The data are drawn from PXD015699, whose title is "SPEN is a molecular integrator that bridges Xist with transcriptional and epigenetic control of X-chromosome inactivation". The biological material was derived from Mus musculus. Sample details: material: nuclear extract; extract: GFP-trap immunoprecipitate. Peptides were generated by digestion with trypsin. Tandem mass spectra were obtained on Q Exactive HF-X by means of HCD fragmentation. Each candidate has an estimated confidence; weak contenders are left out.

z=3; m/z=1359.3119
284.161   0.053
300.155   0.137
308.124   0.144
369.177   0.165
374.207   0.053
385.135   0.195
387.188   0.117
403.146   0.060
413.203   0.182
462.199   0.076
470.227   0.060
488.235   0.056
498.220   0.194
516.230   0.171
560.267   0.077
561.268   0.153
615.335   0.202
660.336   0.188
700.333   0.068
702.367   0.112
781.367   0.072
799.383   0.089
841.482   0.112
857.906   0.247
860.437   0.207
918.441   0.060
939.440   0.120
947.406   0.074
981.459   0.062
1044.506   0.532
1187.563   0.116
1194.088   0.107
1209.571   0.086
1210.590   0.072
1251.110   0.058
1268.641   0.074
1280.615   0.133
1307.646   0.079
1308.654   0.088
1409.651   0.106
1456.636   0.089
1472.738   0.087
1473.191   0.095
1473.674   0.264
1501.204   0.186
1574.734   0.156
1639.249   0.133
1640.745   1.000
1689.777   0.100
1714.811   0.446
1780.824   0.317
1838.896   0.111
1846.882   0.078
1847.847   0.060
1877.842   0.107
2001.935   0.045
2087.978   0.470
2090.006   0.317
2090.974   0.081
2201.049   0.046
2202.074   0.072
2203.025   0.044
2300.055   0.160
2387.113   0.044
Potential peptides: {"ADLSEPSVEFGTNDNLGEIPLYPAHEAYWGTSPEELK": 0.99}
Modifications: none | Elemental formula: C183H267N43O63 | Calculated monoisotopic mass: 4074.9011 Da | Precursor error: +3.1 ppm | Protein match: NEDD4-binding protein 2-like 2 (N4bp2, F8VQG7) | Species: Mus musculus | Observed mass: 4074.914 Da
Labelled peaks: 1044.51 y18^2+; 2087.98 y18; 1714.81 y15; 1780.82 y32^2+; 857.91 y15^2+; 860.44 y8; 615.34 y5; 498.22 b5-18; 1501.20 y27^2+; 413.20 internal EPSV; 516.23 b5; 369.18 b4-18; 1574.73 y28^2+; 300.16 b3; 1639.25 y29^2+; 1280.62 y11; 939.44 y16^2+; 387.19 b4; 702.37 y6; 1194.09 y21^2+; 1877.84 y16; 1409.65 y12; 1689.78 b16; 799.38 b8; 1209.57 y10; 1307.65 y23^2+; 781.37 b8-18; 488.24 a5; 374.21 internal PLY; 284.16 internal PSV; 2387.11 y21